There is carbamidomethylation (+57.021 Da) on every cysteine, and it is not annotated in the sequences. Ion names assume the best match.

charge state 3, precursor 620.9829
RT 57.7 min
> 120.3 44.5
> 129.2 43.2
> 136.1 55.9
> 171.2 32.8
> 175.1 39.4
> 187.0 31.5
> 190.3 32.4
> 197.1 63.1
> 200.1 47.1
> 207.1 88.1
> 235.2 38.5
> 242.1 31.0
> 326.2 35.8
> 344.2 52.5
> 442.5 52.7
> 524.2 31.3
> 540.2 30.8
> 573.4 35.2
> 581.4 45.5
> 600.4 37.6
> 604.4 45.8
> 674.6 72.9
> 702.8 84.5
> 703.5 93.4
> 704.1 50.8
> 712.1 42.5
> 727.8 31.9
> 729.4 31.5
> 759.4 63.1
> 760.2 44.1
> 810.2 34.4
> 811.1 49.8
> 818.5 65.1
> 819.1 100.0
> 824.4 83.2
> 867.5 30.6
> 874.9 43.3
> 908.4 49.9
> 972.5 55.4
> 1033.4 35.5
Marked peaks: 175.1 = y1 +R | 524.2 = y9^2+ | 581.4 = y10^2+ +N | 674.6 = y11^2+ +W | 702.8 = y12^2+ +G | 824.4 = y14^2+ +EI | 344.2 = b3 +LTE | 187.0 = a2 | 136.1 = Imm-Y
Candidate: LTEIGWNGNDYRPLGR
Confidence: high, 99%
Monoisotopic mass: 1859.9278 Da
Backbone bonds with an ion: 7 of 15
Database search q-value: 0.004
From protein: Phosphogluconate dehydratase (edd, A0AAX3WNH0)
Location: 267-282
Species: Methylorubrum extorquens
Measured neutral mass: 1859.927 Da

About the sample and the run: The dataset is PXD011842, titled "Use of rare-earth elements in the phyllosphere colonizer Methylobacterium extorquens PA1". The sample is from Methylorubrum extorquens PA1. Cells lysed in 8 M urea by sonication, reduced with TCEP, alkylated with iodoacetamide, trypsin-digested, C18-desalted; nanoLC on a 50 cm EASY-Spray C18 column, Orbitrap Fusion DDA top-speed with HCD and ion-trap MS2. Sample conditions: strain: PA1; material: bacterial cells. Proteolysis was carried out with trypsin. Fragmentation: HCD; instrument: Orbitrap Fusion. Low-resolution MS/MS; allow 0.5 m/z on fragment masses.